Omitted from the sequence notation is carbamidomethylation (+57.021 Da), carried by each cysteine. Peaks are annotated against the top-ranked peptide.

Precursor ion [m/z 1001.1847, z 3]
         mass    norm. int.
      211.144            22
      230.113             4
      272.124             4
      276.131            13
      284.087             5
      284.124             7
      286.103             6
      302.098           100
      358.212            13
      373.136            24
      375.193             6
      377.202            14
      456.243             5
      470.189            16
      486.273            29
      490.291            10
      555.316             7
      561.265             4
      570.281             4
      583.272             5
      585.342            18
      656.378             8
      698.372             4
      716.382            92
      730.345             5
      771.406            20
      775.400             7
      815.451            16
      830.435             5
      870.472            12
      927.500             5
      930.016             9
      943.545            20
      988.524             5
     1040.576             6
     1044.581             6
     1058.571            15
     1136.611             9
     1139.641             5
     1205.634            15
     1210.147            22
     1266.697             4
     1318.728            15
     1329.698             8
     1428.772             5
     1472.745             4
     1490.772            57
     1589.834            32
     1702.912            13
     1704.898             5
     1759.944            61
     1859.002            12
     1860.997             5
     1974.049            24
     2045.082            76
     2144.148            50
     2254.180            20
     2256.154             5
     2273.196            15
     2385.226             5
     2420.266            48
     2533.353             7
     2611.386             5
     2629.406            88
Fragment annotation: y3 +TEK (377.202), y4 +L (490.291), y6 +PE (716.382), y7 +V (815.451), y8 +K (943.545), y9 +D (1058.571), y10 +F (1205.634), y11 +L (1318.728), y13 +GD (1490.772), y14 +V (1589.834), y15 +L (1702.912), y16 +G (1759.944), y17 +V (1859.002), y17^2+ (930.016), y18 +D (1974.049), y19 +A (2045.082), y20 +V (2144.148), y21^2+ +Q (1136.611), y22^2+ +F (1210.147), y23^2+ +I (1266.697), y24 +P (2629.406), b3 +DAD (302.098), b4 +A (373.136), b5 +P (470.189), b6 +I (583.272), b7 +F (730.345), y6-H2O (698.372), y9-H2O (1040.576), y13-H2O (1472.745), y21-H2O (2254.180), y24-H2O (2611.386), b3-H2O (284.087), int PI (211.144), int DVG (272.124), int DAP (284.124), int PIF (358.212), int PIFQ (486.273), int PELTE (570.281), int PIFQV (585.342), int PIFQVA (656.378)
Leading candidate: DADAPIFQVADVGLVGDLFDKVPELTEK
Assignment confidence: 99%
Lower-ranked matches: nothing close
Modified residues: none; Precursor mass error: -0.3 ppm; Share of listed intensity explained: 82%; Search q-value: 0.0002; Order not shown by the fragments: D1-D3, G16-D17, P23-E24, T26-K28

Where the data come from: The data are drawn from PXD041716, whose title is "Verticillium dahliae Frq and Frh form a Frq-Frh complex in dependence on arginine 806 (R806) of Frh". Source species: Verticillium dahliae JR2. Sample conditions: strain: JR2; material: mycelium; medium: simulated xylem medium; time: 2 days; extract: GFP pull-down eluate. The enzyme used for digestion was trypsin. Measured on Q Exactive HF. Processing: isotope clusters collapsed and converted to charge 1; other peaks left as measured.